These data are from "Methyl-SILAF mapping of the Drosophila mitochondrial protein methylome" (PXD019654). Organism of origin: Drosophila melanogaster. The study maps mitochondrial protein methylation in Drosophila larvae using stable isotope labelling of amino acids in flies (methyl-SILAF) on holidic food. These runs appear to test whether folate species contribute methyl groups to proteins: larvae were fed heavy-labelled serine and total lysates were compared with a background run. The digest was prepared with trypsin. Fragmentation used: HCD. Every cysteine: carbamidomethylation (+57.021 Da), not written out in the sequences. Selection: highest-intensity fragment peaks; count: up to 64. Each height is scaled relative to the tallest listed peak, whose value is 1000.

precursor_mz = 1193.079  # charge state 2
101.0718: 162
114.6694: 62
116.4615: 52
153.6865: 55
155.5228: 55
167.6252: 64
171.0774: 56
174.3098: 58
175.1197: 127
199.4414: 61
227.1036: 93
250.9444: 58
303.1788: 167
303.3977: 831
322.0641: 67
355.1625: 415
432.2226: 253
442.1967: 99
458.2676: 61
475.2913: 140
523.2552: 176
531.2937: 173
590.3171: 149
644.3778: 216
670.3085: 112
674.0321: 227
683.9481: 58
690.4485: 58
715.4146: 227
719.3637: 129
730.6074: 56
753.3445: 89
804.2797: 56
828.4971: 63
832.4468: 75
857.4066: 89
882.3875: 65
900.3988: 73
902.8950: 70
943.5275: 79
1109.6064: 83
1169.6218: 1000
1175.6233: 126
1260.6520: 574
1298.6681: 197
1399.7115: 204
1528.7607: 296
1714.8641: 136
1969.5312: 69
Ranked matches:
- STQPEQSVETEPEDIALVEQR - 99%
Mods: none; Elemental formula: C99H161N27O41; Theoretical neutral mass: 2384.1343 Da; Cleavages seen: 13 of 20; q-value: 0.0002; Protein match: Small ribosomal subunit protein uS2m (mRpS2, Q8MSS7); Protein's organism: Drosophila melanogaster; Measured neutral mass: 2384.143 Da
Assigned peaks:
101.0718: 162 "imm(Q)"
114.6694: 62 "unknown"
116.4615: 52 "unknown"
153.6865: 55 "unknown"
155.5228: 55 "unknown"
167.6252: 64 "unknown"
171.0774: 56 "b2-H2O"
174.3098: 58 "unknown"
175.1197: 127 "y1"
199.4414: 61 "unknown"
227.1036: 93 "PE internal"
250.9444: 58 "unknown"
303.1788: 167 "y2"
303.3977: 831 "unknown"
322.0641: 67 "unknown"
355.1625: 415 "QPE internal"
432.2226: 253 "y3"
442.1967: 99 "PEQS internal"
458.2676: 61 "unknown"
475.2913: 140 "unknown"
523.2552: 176 "unknown"
531.2937: 173 "y4"
590.3171: 149 "unknown"
644.3778: 216 "y5"
670.3085: 112 "PEQSVE internal"
674.0321: 227 "unknown"
683.9481: 58 "unknown"
690.4485: 58 "unknown"
715.4146: 227 "y6"
719.3637: 129 "unknown"
730.6074: 56 "unknown"
753.3445: 89 "unknown"
804.2797: 56 "unknown"
828.4971: 63 "y7"
832.4468: 75 "unknown"
857.4066: 89 "b8"
882.3875: 65 "unknown"
900.3988: 73 "unknown"
902.8950: 70 "unknown"
943.5275: 79 "y8"
1109.6064: 83 "unknown"
1169.6218: 1000 "y10"
1175.6233: 126 "unknown"
1260.6520: 574 "unknown"
1298.6681: 197 "y11"
1399.7115: 204 "y12"
1528.7607: 296 "y13"
1714.8641: 136 "y15"
1969.5312: 69 "unknown"